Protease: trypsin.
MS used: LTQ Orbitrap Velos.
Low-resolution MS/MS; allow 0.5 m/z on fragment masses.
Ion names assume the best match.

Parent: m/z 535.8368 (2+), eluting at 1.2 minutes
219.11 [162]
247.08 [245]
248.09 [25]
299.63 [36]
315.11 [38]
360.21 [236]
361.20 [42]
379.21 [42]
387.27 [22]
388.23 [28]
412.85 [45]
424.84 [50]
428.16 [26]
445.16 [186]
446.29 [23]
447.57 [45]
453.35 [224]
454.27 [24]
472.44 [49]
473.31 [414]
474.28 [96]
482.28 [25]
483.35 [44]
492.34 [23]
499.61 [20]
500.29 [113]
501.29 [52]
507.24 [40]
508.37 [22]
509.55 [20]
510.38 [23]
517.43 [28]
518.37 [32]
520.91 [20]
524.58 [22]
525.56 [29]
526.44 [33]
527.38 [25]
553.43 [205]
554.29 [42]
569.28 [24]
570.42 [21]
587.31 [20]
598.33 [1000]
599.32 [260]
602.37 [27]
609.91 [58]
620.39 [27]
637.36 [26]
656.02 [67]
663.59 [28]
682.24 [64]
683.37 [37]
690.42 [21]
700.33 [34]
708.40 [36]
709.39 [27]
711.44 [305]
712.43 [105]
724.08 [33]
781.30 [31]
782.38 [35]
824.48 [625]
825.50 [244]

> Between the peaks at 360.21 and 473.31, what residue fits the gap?
The gap equals 113.10 and corresponds to leucine or isoleucine (L/I), which has a residue mass of 113.08.

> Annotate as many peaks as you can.
388.23: y3 +VNR; 598.33: y5 +PL; 711.44: y6 +L; 824.48: y7 +I; 247.08: b2 +FV; 360.21: b3 +I; 473.31: b4 +L; 219.11: a2; 361.20: b3 iso1; 474.28: b4 iso1; 599.32: y5 iso1; 712.43: y6 iso1; 825.50: y7 iso1

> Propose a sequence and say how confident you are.
FVILPLVNR (0.99)

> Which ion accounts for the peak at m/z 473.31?
Ion b4 is the peak at m/z 473.31: the first 4 residues (FVIL), charge 1+.

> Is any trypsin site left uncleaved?
Zero missed sites.